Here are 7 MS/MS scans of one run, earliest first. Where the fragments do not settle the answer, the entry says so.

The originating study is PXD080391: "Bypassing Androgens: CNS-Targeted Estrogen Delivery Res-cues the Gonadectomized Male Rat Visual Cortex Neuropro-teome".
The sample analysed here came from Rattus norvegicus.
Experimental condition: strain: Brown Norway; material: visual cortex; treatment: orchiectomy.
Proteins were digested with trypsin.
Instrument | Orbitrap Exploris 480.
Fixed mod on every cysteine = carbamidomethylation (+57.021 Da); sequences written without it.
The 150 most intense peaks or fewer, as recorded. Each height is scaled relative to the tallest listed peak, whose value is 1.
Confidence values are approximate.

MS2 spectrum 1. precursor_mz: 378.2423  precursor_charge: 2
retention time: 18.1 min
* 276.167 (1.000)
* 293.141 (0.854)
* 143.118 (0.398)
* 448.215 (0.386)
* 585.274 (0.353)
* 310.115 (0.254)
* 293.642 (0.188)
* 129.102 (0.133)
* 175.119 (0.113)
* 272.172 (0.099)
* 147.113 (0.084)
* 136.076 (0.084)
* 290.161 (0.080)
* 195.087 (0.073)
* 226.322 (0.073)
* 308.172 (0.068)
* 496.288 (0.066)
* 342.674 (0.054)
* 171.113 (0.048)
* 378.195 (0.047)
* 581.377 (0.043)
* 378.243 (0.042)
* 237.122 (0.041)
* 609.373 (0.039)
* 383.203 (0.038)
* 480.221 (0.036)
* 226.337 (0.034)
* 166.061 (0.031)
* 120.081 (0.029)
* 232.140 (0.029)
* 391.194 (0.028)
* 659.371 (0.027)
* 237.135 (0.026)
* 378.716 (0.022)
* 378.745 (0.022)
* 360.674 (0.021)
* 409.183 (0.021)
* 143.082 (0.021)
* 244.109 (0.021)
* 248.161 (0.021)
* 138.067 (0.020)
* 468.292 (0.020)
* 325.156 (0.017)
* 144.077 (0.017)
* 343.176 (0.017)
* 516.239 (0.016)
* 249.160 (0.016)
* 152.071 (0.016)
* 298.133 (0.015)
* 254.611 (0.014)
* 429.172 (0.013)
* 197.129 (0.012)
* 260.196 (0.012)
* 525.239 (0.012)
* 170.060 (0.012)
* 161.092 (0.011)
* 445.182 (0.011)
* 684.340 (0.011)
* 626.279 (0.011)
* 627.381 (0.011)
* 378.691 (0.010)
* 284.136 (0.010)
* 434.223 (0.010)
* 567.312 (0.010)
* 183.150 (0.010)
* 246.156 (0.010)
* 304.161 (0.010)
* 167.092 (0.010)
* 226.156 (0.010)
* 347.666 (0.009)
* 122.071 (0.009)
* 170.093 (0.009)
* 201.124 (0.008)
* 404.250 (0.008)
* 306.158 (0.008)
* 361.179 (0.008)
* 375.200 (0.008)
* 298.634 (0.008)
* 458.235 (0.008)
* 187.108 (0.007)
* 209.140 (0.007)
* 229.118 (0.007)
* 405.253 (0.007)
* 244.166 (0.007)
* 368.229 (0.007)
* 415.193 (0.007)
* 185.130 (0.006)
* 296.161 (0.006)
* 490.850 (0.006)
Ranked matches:
#1 PKGNVLK 0.55
Peak assignments: y1 (147.113) | y2 (260.196) | b2 (226.156) | b5 (496.288) | b6 (609.373) | y1-18 (129.102) | a5 (468.292) | a6 (581.377) | parent(2+) (378.243) | parent(2+) 13C (378.745)

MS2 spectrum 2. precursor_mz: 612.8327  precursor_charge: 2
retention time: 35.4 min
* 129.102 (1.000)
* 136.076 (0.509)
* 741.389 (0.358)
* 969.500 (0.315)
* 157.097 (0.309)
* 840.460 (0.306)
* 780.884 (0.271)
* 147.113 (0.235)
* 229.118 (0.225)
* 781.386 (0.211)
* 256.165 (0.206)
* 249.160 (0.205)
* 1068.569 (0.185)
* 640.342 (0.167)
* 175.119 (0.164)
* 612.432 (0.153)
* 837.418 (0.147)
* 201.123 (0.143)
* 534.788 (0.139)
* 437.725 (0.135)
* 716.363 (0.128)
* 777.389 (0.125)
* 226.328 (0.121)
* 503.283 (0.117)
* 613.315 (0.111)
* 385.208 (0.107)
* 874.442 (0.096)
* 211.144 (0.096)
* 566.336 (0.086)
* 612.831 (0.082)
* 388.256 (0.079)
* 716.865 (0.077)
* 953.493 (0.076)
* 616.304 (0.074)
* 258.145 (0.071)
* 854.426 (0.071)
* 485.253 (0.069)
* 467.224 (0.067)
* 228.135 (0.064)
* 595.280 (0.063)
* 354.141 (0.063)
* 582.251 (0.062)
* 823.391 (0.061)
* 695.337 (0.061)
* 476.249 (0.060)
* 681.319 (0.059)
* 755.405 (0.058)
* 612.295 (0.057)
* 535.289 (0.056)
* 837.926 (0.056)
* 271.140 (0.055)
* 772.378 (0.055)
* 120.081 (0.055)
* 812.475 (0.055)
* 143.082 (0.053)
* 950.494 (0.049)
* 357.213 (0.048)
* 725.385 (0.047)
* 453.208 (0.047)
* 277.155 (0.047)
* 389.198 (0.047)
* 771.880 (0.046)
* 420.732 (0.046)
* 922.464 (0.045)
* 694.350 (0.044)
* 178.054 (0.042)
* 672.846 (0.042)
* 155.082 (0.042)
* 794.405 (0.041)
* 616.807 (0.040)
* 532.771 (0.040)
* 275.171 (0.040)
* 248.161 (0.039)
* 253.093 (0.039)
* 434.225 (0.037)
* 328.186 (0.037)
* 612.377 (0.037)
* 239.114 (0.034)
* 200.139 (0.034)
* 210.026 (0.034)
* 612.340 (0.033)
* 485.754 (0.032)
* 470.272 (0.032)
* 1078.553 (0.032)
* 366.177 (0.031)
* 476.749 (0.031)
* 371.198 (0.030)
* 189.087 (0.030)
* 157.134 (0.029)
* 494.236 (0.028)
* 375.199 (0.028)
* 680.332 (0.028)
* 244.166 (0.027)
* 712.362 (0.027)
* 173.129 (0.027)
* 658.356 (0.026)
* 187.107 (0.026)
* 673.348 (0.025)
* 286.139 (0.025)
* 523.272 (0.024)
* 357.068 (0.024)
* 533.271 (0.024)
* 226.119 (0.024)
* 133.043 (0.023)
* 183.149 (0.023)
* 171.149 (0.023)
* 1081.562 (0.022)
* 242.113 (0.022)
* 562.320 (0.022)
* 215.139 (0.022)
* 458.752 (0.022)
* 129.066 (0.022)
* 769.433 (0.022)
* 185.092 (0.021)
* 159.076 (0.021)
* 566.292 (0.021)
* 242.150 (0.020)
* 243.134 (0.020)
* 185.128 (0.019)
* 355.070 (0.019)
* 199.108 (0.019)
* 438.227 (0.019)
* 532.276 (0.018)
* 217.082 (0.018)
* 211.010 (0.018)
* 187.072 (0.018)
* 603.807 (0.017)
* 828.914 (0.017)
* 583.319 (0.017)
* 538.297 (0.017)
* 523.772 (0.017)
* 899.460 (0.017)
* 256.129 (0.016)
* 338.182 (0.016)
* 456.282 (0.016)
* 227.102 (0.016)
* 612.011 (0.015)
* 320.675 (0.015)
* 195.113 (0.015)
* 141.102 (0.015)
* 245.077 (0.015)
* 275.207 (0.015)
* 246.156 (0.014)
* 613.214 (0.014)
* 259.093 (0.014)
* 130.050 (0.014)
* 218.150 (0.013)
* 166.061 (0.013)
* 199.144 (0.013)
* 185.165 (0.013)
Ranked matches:
#1 GVVEVTHDLQK 0.99
Modified residues: none | Bonds covered: 9 of 10 | Protein: Serpin H1 (Serpinh1, P29457)
Peak assignments: y1 (147.113) | y2 (275.171) | y3 (388.256) | y4 (503.283) | y5 (640.342) | y5(2+) (320.675) | y6 (741.389) | y6(2+) (371.198) | y7 (840.460) | y7(2+) (420.732) | y8 (969.500) | y8(2+) (485.253) | y9 (1068.569) | y9(2+) (534.788) | b2 (157.097) | b3 (256.165) | b4 (385.208) | b8 (837.418) | b9 (950.494) | b10 (1078.553) | y2-17 (258.145) | y8-18(2+) (476.249) | a2 (129.102) | a4 (357.213) | parent(2+) (612.831) | int VV-28 (171.149) | int VT-28 (173.129) | int VV (199.144) | int VT (201.123) | int VE (229.118) | int TH (239.114) | int LQ (242.150) | int HD (253.093) | int VVE (328.186) | int VTH (338.182) | int THD (354.141) | int HDL (366.177) | int VTHD (453.208) | int EVTH (467.224) | int HDLQ (494.236) | y8-18(2+) 13C (476.749) | y8(2+) 13C (485.754) | y9(2+) 13C (535.289)

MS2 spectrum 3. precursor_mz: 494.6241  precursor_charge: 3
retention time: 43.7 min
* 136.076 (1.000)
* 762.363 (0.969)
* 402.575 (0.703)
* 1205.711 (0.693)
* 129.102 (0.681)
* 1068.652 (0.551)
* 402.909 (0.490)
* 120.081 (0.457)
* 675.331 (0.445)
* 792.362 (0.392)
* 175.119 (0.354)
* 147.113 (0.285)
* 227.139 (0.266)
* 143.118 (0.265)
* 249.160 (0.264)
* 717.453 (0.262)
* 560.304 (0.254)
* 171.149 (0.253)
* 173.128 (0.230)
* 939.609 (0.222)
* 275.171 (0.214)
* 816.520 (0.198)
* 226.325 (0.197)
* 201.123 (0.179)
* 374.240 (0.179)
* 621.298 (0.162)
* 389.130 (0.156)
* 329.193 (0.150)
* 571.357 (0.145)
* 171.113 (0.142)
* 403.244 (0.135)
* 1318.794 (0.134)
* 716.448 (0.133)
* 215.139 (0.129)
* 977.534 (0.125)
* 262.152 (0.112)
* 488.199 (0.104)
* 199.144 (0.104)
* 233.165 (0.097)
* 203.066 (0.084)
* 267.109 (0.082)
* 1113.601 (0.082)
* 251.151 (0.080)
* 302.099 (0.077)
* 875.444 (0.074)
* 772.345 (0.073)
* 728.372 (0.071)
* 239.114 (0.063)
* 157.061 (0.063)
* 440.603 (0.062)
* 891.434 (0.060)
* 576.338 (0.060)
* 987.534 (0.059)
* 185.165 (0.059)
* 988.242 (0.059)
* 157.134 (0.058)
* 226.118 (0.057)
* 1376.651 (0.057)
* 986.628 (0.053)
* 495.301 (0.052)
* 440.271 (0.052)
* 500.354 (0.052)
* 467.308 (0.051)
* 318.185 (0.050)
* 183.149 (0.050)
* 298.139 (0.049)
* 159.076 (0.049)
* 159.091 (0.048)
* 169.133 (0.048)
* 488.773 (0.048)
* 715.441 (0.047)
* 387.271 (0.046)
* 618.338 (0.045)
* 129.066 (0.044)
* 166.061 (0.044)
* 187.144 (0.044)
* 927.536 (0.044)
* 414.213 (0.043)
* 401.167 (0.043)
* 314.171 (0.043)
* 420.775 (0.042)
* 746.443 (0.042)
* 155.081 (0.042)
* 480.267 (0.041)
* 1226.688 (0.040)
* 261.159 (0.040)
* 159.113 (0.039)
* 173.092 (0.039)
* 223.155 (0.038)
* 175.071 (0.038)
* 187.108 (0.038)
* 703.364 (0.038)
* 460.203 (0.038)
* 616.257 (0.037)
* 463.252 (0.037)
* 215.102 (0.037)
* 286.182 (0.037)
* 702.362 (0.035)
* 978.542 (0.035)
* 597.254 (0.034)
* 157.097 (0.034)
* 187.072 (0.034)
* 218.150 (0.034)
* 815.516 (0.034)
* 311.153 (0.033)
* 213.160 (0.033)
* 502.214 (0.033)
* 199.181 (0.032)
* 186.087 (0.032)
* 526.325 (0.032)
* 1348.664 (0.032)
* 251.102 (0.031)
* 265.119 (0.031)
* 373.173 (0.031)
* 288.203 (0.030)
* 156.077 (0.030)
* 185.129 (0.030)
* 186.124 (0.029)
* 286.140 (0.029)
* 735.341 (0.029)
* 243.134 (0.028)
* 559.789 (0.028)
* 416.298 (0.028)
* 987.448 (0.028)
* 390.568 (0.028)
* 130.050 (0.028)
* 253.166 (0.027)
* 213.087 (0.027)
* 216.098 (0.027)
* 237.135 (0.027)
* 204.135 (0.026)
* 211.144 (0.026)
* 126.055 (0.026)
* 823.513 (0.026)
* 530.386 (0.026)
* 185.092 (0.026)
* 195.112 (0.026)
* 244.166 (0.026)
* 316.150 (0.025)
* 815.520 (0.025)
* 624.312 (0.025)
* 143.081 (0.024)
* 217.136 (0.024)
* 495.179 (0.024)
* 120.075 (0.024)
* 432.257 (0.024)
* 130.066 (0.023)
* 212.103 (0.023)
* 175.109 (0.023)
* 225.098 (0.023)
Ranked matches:
#1 YLHEVLRPVISR 0.99
Modified residues: none | Bonds covered: 8 of 11 | Protein: RAS protein activator like 1 (Rasal1, D3ZHY9)
Peak assignments: y1 (175.119) | y2 (262.152) | y5 (571.357) | y5(2+) (286.182) | y7(2+) (420.775) | y8 (939.609) | y9 (1068.652) | y10 (1205.711) | y10(3+) (402.575) | y11 (1318.794) | y11(3+) (440.271) | b3 (414.213) | y7-17 (823.513) | b5-18 (624.312) | a2 (249.160) | Y immonium (136.076) | y10(3+) 13C (402.909) | y10(3+) 13C2 (403.244) | y11(3+) 13C (440.603)
Likely co-fragmented peptide: EIGILTTNK (2+, m/z 494.79): y1 (147.113) | b2 (243.134) | y4 (463.252) | b5 (526.325) | y5 (576.338) | y7 (746.443)

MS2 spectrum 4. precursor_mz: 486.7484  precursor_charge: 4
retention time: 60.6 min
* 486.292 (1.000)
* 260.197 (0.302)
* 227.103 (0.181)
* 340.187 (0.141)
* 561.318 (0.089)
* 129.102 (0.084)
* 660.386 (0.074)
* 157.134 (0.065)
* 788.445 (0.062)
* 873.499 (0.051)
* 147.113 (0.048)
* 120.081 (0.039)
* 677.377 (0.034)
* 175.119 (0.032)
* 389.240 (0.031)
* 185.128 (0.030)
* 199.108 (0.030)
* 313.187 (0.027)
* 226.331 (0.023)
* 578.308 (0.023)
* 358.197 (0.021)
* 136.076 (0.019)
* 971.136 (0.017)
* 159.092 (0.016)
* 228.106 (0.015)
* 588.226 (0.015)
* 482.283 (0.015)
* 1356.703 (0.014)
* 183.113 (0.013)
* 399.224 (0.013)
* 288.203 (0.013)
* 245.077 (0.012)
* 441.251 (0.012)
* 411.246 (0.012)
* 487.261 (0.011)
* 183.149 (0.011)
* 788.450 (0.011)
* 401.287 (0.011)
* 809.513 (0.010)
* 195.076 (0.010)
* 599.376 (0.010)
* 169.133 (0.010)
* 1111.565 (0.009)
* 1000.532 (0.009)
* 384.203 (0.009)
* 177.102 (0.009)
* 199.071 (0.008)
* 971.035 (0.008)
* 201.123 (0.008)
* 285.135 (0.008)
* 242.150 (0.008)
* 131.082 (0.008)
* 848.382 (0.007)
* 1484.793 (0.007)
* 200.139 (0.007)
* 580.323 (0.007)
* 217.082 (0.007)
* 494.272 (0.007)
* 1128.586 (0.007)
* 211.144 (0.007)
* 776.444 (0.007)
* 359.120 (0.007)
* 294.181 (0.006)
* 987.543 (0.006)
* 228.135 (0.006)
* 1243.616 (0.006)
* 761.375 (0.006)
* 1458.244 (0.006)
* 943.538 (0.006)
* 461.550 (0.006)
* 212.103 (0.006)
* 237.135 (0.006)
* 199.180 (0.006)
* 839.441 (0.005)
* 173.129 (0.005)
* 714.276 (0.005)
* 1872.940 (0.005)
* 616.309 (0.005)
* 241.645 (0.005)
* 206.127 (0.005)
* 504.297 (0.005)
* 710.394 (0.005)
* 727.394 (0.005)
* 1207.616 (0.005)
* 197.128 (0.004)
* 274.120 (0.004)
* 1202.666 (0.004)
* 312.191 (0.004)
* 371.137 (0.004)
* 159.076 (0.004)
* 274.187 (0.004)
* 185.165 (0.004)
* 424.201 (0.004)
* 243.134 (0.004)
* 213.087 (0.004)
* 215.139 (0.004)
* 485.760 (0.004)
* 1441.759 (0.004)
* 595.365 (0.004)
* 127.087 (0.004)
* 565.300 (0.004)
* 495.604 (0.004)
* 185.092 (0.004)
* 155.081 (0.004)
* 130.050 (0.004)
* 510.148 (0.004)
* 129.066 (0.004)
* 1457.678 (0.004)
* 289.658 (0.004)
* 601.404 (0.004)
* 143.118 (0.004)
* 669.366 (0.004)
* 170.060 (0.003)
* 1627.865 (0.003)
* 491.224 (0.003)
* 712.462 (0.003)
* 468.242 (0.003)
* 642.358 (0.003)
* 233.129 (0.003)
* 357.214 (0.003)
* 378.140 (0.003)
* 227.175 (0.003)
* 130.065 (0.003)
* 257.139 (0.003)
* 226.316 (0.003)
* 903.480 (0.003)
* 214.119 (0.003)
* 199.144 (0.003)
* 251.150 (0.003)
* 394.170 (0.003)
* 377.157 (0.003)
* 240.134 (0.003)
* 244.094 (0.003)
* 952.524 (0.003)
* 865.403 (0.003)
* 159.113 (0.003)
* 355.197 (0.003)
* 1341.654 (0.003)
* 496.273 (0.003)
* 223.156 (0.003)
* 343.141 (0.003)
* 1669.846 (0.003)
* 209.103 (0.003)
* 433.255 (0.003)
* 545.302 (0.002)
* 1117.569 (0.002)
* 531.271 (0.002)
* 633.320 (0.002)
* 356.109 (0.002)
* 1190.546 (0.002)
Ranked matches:
#1 ASDWKLDQPDWTGRLR 0.90
Modified residues: none | Bonds covered: 11 of 15 | Protein: Adaptin ear-binding coat-associated protein 1 (Necap1, P69682)
Peak assignments: y1 (175.119) | y2 (288.203) | y6 (788.450) | y7 (903.480) | y8 (1000.532) | y9 (1128.586) | y10 (1243.616) | y11 (1356.703) | y12 (1484.793) | y12(3+) (495.604) | y15 (1872.940) | b2 (159.076) | y9-17 (1111.565) | a2 (131.082) | W immonium (159.092)

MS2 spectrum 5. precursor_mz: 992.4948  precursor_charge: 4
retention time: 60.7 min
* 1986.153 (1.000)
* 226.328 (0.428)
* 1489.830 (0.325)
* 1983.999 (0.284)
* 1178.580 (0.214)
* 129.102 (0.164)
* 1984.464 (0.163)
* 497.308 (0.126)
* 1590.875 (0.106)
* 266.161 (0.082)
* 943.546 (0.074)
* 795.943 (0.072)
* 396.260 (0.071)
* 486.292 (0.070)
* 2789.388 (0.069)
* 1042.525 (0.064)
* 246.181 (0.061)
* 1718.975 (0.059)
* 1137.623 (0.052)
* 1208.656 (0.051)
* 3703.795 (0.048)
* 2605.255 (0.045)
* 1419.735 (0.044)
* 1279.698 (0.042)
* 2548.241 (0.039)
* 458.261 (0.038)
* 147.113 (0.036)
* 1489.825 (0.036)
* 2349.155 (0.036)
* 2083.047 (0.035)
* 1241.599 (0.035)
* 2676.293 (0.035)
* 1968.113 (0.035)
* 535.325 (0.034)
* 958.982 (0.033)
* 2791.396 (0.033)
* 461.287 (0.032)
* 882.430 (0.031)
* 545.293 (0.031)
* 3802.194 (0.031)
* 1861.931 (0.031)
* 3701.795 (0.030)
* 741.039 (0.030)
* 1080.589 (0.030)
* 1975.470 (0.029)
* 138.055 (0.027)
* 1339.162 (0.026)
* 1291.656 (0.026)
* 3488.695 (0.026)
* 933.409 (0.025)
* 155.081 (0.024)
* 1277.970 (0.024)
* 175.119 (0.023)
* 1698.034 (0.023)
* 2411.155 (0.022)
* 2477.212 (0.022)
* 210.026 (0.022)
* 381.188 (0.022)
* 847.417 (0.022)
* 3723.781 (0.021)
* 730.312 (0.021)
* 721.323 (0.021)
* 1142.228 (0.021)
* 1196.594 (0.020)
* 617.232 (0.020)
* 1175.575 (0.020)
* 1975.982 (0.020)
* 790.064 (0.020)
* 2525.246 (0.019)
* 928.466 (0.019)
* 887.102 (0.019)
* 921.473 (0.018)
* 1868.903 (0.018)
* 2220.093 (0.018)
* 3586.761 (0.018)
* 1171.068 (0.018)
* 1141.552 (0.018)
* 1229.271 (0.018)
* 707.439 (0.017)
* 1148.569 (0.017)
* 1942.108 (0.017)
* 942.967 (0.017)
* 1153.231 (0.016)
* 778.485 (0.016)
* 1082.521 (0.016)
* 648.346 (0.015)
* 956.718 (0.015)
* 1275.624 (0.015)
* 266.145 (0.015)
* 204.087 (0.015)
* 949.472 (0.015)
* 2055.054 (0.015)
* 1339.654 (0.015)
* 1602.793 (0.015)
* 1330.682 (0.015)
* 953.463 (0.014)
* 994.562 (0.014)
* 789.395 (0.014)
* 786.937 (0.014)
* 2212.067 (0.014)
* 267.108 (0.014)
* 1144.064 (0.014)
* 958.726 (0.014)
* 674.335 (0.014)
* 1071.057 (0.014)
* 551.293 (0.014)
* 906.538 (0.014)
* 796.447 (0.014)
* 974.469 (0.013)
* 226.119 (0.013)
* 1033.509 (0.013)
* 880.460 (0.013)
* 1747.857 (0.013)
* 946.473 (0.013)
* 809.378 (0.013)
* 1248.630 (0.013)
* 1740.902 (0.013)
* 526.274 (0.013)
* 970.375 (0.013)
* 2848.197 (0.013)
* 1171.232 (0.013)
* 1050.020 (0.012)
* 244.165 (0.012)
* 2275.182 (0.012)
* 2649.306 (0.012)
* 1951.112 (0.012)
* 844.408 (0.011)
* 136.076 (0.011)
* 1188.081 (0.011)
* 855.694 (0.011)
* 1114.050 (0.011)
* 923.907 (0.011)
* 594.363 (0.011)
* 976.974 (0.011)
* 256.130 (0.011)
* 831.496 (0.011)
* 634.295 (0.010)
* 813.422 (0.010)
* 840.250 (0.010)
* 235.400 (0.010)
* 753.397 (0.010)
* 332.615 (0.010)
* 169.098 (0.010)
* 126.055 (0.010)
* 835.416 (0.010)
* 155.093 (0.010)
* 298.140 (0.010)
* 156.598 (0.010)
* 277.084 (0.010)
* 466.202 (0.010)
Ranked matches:
#1 HKDVAEEISNYRPTIDTLHEQAGALPQAHAESPDVK 0.99
Modified residues: none | Bonds covered: 21 of 35 | Protein: Spectrin beta chain (Sptbn1, A6JQC5)
Peak assignments: y1 (147.113) | y2 (246.181) | y4 (458.261) | y5 (545.293) | y6 (674.335) | y8 (882.430) | y9 (953.463) | y11 (1178.580) | y12 (1291.656) | y14 (1419.735) | y17 (1747.857) | y18(2+) (942.967) | y20(2+) (1050.020) | y24 (2525.246) | y33 (3586.761) | y34 (3701.795) | b2 (266.161) | b3 (381.188) | b5 (551.293) | b7 (809.378) | b16 (1868.903) | b18 (2083.047) | b19 (2220.093) | b20 (2349.155) | b21 (2477.212) | b22 (2548.241) | b23 (2605.255) | b24 (2676.293) | b25 (2789.388) | b31(3+) (1141.552) | y1-18 (129.102) | y23-17 (2411.155) | b17-17(2+) (976.974) | b18-17(2+) (1033.509) | b29-18(2+) (1602.793) | b34-18 (3703.795) | a18 (2055.054) | int HEQA (466.202) | int PQAHAE (634.295) | Y immonium (136.076)

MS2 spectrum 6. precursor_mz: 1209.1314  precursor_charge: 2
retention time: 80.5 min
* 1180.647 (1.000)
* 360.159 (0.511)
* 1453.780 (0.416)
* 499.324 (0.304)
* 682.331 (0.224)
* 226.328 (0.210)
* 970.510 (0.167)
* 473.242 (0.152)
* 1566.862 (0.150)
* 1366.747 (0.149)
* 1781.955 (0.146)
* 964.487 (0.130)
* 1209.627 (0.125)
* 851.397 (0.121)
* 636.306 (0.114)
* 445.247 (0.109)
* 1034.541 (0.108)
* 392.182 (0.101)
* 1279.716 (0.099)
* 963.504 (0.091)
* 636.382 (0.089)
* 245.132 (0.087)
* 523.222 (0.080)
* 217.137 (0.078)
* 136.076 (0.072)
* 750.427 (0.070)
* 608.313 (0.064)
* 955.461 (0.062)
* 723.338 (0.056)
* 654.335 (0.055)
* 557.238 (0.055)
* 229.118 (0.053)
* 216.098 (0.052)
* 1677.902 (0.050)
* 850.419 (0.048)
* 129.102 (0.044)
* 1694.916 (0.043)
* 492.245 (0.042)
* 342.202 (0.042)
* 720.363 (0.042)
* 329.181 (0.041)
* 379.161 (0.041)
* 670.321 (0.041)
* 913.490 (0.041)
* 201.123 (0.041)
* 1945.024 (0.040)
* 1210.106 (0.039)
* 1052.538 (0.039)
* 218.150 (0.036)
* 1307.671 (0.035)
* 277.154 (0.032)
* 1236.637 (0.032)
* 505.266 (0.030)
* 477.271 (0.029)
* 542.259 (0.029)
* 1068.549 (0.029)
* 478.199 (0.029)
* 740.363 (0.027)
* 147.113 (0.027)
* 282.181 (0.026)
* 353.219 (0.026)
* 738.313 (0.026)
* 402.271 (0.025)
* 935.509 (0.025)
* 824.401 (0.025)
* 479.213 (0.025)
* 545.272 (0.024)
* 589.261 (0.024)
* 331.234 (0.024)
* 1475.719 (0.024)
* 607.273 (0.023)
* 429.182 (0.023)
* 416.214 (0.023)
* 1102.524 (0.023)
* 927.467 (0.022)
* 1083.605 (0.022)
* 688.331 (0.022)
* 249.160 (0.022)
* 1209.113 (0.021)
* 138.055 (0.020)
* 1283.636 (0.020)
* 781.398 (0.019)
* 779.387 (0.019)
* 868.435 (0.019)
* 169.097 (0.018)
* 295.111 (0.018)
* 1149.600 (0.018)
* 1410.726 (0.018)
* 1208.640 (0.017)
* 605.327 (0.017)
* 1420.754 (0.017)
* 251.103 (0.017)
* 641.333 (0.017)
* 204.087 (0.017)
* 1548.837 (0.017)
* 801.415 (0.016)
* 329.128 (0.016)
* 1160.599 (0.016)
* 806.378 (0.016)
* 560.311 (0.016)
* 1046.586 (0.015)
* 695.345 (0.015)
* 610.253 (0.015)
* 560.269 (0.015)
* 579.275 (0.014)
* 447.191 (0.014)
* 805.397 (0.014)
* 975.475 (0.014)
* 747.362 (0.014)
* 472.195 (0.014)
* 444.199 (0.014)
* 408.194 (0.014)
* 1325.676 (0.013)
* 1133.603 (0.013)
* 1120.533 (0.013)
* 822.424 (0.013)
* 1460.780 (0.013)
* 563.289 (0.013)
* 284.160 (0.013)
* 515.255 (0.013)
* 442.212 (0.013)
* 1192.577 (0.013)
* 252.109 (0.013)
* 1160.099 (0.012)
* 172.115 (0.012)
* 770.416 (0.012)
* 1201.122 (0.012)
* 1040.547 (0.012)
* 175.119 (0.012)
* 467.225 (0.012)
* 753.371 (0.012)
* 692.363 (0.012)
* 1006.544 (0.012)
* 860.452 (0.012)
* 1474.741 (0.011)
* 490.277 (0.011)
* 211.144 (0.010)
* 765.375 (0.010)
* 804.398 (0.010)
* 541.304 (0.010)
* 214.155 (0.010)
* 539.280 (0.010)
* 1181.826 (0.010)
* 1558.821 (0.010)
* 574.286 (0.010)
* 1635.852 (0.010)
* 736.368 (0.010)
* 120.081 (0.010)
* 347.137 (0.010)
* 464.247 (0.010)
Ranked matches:
#1 MLDLYSQISSVPIGYNHPALAK 0.99
Modified residues: none | Bonds covered: 19 of 21 | Protein: 4-aminobutyrate aminotransferase, mitochondrial (Abat, P50554)
Peak assignments: y1 (147.113) | y2 (218.150) | y3 (331.234) | y4 (402.271) | y5 (499.324) | y6 (636.382) | y7 (750.427) | y8 (913.490) | y9 (970.510) | y11 (1180.647) | y12 (1279.716) | y13 (1366.747) | y14 (1453.780) | y15 (1566.862) | y16 (1694.916) | y17 (1781.955) | y18 (1945.024) | b2 (245.132) | b3 (360.159) | b4 (473.242) | b5 (636.306) | b6 (723.338) | b7 (851.397) | b8 (964.487) | y1-18 (129.102) | y2-17 (201.123) | y16-17 (1677.902) | b10-18 (1120.533) | a2 (217.137) | a4 (445.247) | a5 (608.313) | a6 (695.345) | int PA (169.097) | int PI (211.144) | int SQ (216.098) | int LD (229.118) | int LY-28 (249.160) | int YS (251.103) | int NH (252.109) | int LY (277.154) | int PAL (282.181) | int SVP (284.160) | int SQI (329.181) | int LDL (342.202) | int PALA (353.219) | int YSQ (379.161) | int DLY (392.182) | int SQIS (416.214) | int GYNH (472.195) | int DLYS (479.213) | int LYSQ (492.245) | int LDLY (505.266) | int PIGYN (545.272) | int PIGYNH (682.331) | Y immonium (136.076)

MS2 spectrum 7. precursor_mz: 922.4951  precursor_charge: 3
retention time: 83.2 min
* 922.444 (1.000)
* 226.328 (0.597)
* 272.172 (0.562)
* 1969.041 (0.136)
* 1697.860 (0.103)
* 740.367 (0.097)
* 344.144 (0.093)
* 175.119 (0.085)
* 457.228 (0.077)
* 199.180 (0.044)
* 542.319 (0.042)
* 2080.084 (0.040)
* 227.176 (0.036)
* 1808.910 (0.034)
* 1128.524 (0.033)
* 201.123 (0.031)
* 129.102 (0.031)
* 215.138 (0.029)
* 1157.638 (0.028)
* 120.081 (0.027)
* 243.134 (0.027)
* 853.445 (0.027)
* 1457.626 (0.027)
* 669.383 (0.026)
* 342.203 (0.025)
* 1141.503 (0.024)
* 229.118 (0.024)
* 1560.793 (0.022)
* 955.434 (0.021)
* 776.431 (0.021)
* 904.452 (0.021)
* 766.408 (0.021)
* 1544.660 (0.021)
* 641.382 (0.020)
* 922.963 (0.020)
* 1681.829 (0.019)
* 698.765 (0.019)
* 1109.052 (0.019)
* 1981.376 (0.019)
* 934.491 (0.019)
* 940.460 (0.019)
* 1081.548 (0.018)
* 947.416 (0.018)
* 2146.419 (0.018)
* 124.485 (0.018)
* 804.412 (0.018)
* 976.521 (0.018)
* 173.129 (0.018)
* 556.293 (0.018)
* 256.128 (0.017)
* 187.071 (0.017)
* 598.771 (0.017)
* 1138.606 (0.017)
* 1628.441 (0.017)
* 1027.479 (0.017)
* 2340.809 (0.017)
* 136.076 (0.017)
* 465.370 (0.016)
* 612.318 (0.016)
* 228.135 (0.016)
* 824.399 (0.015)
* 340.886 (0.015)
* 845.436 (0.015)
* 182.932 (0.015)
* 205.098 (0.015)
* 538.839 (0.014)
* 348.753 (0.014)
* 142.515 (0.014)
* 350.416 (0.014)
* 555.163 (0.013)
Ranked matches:
#1 LLDDLVQPPTITQQSPKDYIIDPR 0.90
Modified residues: none | Bonds covered: 9 of 23
Peak assignments: y1 (175.119) | y2 (272.172) | y6 (776.431) | y13 (1560.793) | y17 (1969.041) | b2 (227.176) | b3 (342.203) | b4 (457.228) | b6 (669.383) | y18-17 (2080.084) | a2 (199.180) | int LDD (344.144) | Y immonium (136.076)